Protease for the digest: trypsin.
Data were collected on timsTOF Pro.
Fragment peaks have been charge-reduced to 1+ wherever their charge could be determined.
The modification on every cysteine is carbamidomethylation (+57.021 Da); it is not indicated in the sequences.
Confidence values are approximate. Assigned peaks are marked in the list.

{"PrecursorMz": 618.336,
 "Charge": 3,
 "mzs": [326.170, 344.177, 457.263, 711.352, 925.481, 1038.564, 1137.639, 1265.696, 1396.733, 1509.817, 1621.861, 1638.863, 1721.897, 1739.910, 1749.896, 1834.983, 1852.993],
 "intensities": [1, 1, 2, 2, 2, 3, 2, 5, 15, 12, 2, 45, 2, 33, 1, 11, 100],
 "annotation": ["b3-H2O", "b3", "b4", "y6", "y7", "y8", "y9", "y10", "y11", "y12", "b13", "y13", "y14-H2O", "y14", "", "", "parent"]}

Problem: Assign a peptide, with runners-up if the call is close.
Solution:
  ITELMQVLK(hib)DLNHGR (prob. 90%)

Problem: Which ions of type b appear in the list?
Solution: b3, b4 and b13.